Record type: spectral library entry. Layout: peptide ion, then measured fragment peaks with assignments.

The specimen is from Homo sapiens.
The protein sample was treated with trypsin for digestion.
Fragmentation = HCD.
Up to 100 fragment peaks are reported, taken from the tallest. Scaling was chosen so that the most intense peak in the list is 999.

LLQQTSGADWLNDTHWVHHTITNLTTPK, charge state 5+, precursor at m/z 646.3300
1130.564  134
1107.600  117 (y10-H2O)
1065.052  149
1064.577  167
1063.612  128
1008.511  389 (y17++ 13C)
1008.009  196 (y17++)
988.565  207 (y9)
983.512  325
919.467  116
914.459  165 (b9)
897.440  170 (b9-NH3)
894.471  123
887.509  176 (y8)
853.432  124
852.465  132
843.442  147
834.910  121
834.421  136
821.470  156
811.400  170
810.409  128 (y20+++)
804.397  127
785.392  170
775.891  378
774.442  203 (y7)
772.391  223
772.064  133 (y19+++)
766.389  127
765.877  118
757.438  177
753.429  123
743.393  144
726.359  751
724.410  178
714.349  131
710.371  487
710.031  166 (y18+++)
708.383  172
704.365  264
688.408  308
675.832  378
673.394  169 (y6)
672.340  218 (y17+++)
637.885  401
625.343  190
609.321  166
586.362  149
565.790  143
563.321  206 (y10++)
554.312  272 (y10-H2O++)
540.315  123
516.274  174
483.294  135 (b4)
355.233  116 (b3)
325.187  180
302.113  184
284.197  155
274.118  186
272.174  151
261.160  285
257.125  167
254.150  176
251.150  176
244.165  617 (y2)
242.150  241
239.113  120
233.165  376
228.134  290
227.175  264 (b2)
226.154  196 (y2-H2O)
215.139  201
213.160  136
211.144  197
207.113  156
201.123  255
200.139  218
199.180  544 (a2)
197.128  163
187.144  186
185.164  260
185.129  512
183.149  180
183.113  165
175.119  483
173.128  290
171.113  121
169.134  121
159.091  658 (Imm-W)
157.134  504
155.082  134
147.113  362 (y1)
143.118  154
141.066  136
136.076  783
130.086  198 (y1-NH3)
130.065  211
129.102  456 (y1-H2O)
129.066  137
120.081  999
Confidence: almost certain

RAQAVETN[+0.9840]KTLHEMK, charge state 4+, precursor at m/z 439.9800
887.502  17
851.572  15
800.471  17
758.401  55 (y6)
701.364  17 (y12++)
665.844  51 (y11++)
657.341  28 (y5)
655.358  29 (b6)
616.311  401 (y10++)
615.392  73
615.300  20
607.306  205 (y10-H2O++)
603.314  14
598.300  29
551.787  266 (y9++)
546.794  437
544.264  82 (y4)
543.269  42 (y9-NH3++)
542.786  20 (y9-H2O++)
534.780  15
526.316  171 (b5)
525.310  14
502.307  57
501.265  70 (y8++)
498.320  17 (a5)
494.263  27 (b13+++ 13C)
493.927  18 (b13+++)
465.262  420
456.759  25
444.236  53 (y11+++)
443.751  21 (y7++)
435.982  73 (precursor-NH3++++ 13C)
435.733  85 (precursor-NH3++++)
435.482  51 (precursor-H2O++++)
434.985  25
434.736  26
432.248  350
431.753  337
427.246  999 (b4)
415.861  57
411.547  19 (y10+++ 13C)
411.211  17 (y10+++)
409.858  19
407.200  55 (y3)
405.873  25
405.206  133
403.235  20
400.739  78
399.851  31
399.252  135 (a4)
397.888  434
391.202  16
389.191  29 (y3-H2O)
373.212  19
371.514  12
368.863  16
368.193  22 (y9+++)
362.187  17
356.208  320 (b3)
328.215  22 (a3)
308.211  12
305.994  22
296.171  14 (y7+++)
293.116  17
284.012  13
278.156  120 (y2)
274.191  50
267.113  19 (internal HE)
264.168  13
263.661  58 (b5++)
263.141  119
253.144  97
249.664  162
249.100  59 (internal HE-H2O)
248.164  12
245.174  23
244.133  11 (internal N[+0.9840]K)
235.147  234
231.100  14 (internal ET)
229.120  11 (internal VE)
228.147  62 (b2)
226.120  19
214.127  54 (b4++)
205.394  10
203.105  13 (internal ET-CO)
197.130  22
178.608  90 (b3++)
164.610  10
147.115  138 (y1)
143.120  17
136.077  142
130.088  84 (y1-NH3)
129.104  180 (y1-H2O)
117.104  11
110.073  53 (Imm-H)
Confidence: almost certain

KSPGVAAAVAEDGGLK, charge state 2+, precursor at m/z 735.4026
1342.666  30
1341.699  41 (y15)
1323.665  42 (b15)
1254.668  216 (y14)
1203.664  70
1202.656  31
1175.597  40
1157.598  86 (y13)
1111.489  32
1100.580  70 (y12)
1097.601  33
1096.576  82 (b12)
1088.499  33
1087.521  69
1086.524  32
1076.553  33
1019.530  86
1017.491  176
1001.524  346 (y11)
930.492  247 (y10)
859.454  271 (y9)
788.410  187 (y8)
737.383  130
730.693  32
727.845  30
726.392  121 (precursor-H2O++)
722.376  34
721.010  92
714.888  39
689.343  207 (y7)
681.844  38
671.855  36
657.368  65
635.823  41
627.835  506 (y14++)
618.309  95 (y6)
560.366  35
538.785  125
538.283  36
521.260  102
489.267  84 (y5)
477.221  70
475.271  38
474.308  104
473.307  71
470.762  31
467.259  116 (internal PGVAAA)
459.208  34
453.242  77
452.132  40
445.241  85
396.222  126 (internal PGVAA)
374.238  370 (y4)
361.241  78
358.208  125
354.154  162
341.180  125 (internal SPGV)
325.187  195 (internal PGVA)
323.170  35
317.216  78 (y3)
313.187  128 (b3)
297.191  39
285.134  347
268.106  34
266.124  75
261.157  96
260.196  109 (y2)
257.139  32
254.149  332 (internal PGV)
228.134  34 (internal GVA)
226.154  98
226.118  38
216.134  112 (b2)
212.101  35
204.087  39
201.123  42
199.180  34
198.123  81 (b2-H2O)
185.092  88
181.096  33
175.119  172
173.128  70
169.132  37
169.097  42
166.061  40
159.091  32
159.077  31
157.096  43
156.076  133
155.092  40
155.081  219
147.112  294 (y1)
138.054  69
136.075  100
130.086  149 (y1-NH3)
129.102  999 (y1-H2O)
127.086  72
126.055  30
120.081  128
110.071  485
Confidence: almost certain

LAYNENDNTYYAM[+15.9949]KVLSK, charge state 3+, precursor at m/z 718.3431
1118.587  67 (y9)
1020.470  192 (y17++)
988.465  52 (y17-CH4SO++)
984.956  623 (y16++)
976.438  124 (y16-NH3++)
975.958  42 (y16-H2O++)
955.525  159 (y8)
953.939  66
952.953  135 (y16-CH4SO++)
903.418  430 (y15++)
896.378  142
894.912  145
894.420  52 (y15-H2O++)
891.525  47 (y8-CH4SO)
871.928  53
864.774  73
862.478  53
846.400  292 (y14++)
845.408  39
837.889  48 (y14-NH3++)
837.402  122 (y14-H2O++)
832.772  44
782.362  155
781.876  252 (y13++)
772.397  35
767.056  117
749.883  43 (y13-CH4SO++)
724.856  67 (y12++)
712.681  56
712.358  188
712.035  215
709.854  170
709.365  219
708.850  134
708.372  50
706.361  40
700.339  200
699.337  56
694.808  48
693.366  37
687.304  45 (b6-H2O)
685.329  37
680.000  42
672.781  41
669.844  138
669.354  48
667.338  71 (y11++)
656.970  50 (y16+++)
654.980  38
651.272  58
645.277  32
636.318  35
633.315  31
629.330  36
619.272  63
604.318  59
575.795  41
560.304  33
531.328  49
490.227  63
478.266  34 (y8++)
446.298  47 (y4)
428.247  36
347.229  162 (y3)
347.180  33
302.371  170
300.157  35
278.114  156 (internal YN)
272.171  56
264.541  29
262.181  28
250.118  111 (internal YN-CO)
247.144  29
246.156  113
244.165  59
244.092  45 (internal NE)
234.143  130 (y2)
233.091  34
228.136  36
216.134  34 (y2-H2O)
216.099  31 (internal NT)
215.139  36 (y4-NH3++)
207.113  130
199.181  31
185.129  380 (b2)
175.119  116
173.129  53
171.112  39
157.134  498 (a2)
147.112  169 (y1)
143.356  25
136.076  999 (Imm-Y)
130.086  50 (y1-NH3)
129.102  408 (y1-H2O)
126.055  34
120.081  127
114.933  28
112.087  31
110.071  37
101.072  36
Confidence: almost certain

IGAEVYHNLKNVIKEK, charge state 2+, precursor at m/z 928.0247
1222.735  72
1085.663  60 (y9)
997.506  89 (b9)
982.539  41
971.627  47 (y8)
921.007  46
919.514  396 (precursor-NH3++)
919.019  172 (precursor-H2O++)
884.427  93 (b8)
871.980  104
871.490  89
863.974  162
858.542  110 (y7)
856.457  42
854.970  401 (b15++)
846.465  238 (b15-NH3++)
845.964  183 (b15-H2O++)
842.970  75 (y14++)
840.964  47
807.957  74
807.443  85
798.441  90 (y13-H2O++)
790.949  225 (b14++ 13C)
790.450  193 (b14++)
770.381  239 (b7)
742.930  253 (y12++)
742.386  84 (a7)
734.408  46
730.446  193 (y6)
726.401  220 (b13++)
712.408  120
706.397  43
703.891  45
693.397  218 (y11++)
676.867  45
669.862  276 (b12++)
656.361  99
655.866  78
647.350  48
633.318  99 (b6)
620.327  178 (b11++)
616.401  91 (y5)
611.859  104 (y10++)
611.322  43 (b11-H2O++)
605.330  83 (a6)
588.300  67
563.303  64 (b10++)
562.294  43
534.255  62
520.238  132
517.332  365 (y4)
492.245  46
489.233  45
470.259  241 (b5)
455.296  70 (internal LKNV)
442.265  252 (a5)
438.271  47
425.239  105
415.173  57 (internal YHN)
404.249  999 (y3)
386.239  213 (y3-H2O)
381.214  52
371.191  473 (b4)
365.192  42 (internal HNL)
357.175  381 (internal GAEV)
353.181  95 (b4-H2O)
343.196  165 (a4)
329.180  77
327.200  59 (internal NVI)
325.187  46
308.161  67
301.128  67 (internal YH)
300.155  65 (internal AEV)
276.154  499 (y2)
258.144  429 (y2-H2O)
258.108  211 (internal GAE)
252.109  61 (internal HN)
242.185  146 (internal LK)
242.149  249 (b3)
240.133  265
229.117  50 (internal EV)
228.135  41 (internal NL)
214.117  69 (internal NV)
201.124  51 (internal EV-CO)
201.086  117 (internal AE)
197.128  54
186.122  54 (internal NV-CO)
185.127  48
171.112  271 (b2)
147.112  120 (y1)
136.075  70 (Imm-Y)
130.086  46 (y1-NH3)
129.102  902 (y1-H2O)
129.066  110 (internal GA)
110.071  143 (Imm-H)
102.055  44 (Imm-E)
101.071  43 (internal GA-CO)
86.097  383 (Imm-L/I)
84.081  292 (Imm-K-NH3)
72.081  101 (Imm-V)
Confidence: almost certain